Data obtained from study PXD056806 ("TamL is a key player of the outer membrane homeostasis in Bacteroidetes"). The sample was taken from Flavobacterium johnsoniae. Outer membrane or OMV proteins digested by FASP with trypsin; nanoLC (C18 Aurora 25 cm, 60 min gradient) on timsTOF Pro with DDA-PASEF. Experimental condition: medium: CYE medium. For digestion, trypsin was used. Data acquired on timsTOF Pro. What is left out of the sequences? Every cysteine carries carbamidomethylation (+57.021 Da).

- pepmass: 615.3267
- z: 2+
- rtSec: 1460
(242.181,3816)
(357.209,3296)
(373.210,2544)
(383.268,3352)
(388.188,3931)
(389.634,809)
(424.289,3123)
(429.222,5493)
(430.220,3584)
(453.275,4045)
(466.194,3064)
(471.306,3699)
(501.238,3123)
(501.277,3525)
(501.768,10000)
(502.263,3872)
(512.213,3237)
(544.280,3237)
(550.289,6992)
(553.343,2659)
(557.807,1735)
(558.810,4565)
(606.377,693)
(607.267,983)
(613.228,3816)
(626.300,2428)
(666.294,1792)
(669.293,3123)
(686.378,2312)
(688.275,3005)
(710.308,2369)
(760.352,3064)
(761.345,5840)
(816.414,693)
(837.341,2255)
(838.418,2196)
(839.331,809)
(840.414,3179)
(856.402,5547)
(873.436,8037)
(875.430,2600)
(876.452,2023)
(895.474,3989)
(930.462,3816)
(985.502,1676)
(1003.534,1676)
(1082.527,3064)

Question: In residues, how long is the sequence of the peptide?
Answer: Residues: 11.

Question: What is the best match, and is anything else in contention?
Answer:
#1 DLKLTDGNPEK (98%)

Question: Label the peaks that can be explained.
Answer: 373.210 y3, 544.280 y5, 760.352 y7, 873.436 y8, 501.277 y9++, 557.807 y10++, 357.209 b3, 686.378 b6, 429.222 b8++, 856.402 y8-NH3, 453.275 b4-NH3, 553.343 b5-H2O, 840.414 b8-NH3

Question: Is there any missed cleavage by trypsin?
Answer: Yes, 1; the enzyme did not cut after K3.

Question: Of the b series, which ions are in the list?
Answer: b3, b6 and b8.